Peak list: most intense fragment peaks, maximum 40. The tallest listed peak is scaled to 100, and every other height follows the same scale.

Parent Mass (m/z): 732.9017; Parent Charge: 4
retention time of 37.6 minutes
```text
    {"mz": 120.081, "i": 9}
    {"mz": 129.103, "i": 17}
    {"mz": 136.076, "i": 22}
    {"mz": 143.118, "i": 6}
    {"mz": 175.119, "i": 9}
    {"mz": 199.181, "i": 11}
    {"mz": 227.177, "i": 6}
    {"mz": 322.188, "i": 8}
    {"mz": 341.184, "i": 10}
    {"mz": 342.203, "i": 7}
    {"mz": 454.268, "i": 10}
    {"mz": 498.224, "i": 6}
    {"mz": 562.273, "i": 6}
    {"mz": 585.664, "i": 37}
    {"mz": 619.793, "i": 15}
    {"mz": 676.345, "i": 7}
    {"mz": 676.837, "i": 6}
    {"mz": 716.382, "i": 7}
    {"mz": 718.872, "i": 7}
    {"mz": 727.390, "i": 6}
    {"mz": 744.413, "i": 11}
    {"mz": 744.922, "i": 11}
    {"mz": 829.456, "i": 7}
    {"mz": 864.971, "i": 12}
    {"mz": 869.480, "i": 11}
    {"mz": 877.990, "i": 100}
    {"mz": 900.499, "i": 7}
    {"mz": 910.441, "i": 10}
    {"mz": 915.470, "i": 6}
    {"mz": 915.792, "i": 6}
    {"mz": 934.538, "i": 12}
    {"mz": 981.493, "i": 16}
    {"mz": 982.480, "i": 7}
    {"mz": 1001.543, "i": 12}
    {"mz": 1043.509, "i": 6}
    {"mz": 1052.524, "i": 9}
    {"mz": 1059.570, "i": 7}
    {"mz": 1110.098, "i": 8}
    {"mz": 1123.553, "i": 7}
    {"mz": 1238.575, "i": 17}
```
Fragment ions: 175.119 = y1 +R | 744.413 = y13++ | 829.456 = y15++ +GI | 877.990 = y16++ +P | 585.664 = y16+++ | 934.538 = y17++ +I | 1059.570 = y19++ +SY | 1110.098 = y20++ +T | 869.480 = y16-NH3++ | 1043.509 = b10-H2O | 342.203 = int IEV | 136.076 = immonium Y
Candidate sequences:
1. LTN[Ammonia-loss]GIEVTSYIPGIGHNLQEHSVVLVR | 0.35
Neutral mass: 2927.578 Da

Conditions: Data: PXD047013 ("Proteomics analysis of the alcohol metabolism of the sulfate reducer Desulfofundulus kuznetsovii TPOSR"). Sample from Desulfofundulus sp. TPOSR. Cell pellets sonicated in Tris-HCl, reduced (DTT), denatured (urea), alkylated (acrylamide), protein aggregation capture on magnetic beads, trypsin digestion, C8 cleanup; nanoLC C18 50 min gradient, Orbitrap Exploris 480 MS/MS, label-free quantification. The sample: strain: TPOSR (DSM 110707); genome: GCF_011393055.1; material: cells; treatment: lactate (20 mM) as electron donor; time: mid-exponential phase. Proteins were digested with trypsin. Measured on Orbitrap Exploris 480 (HCD).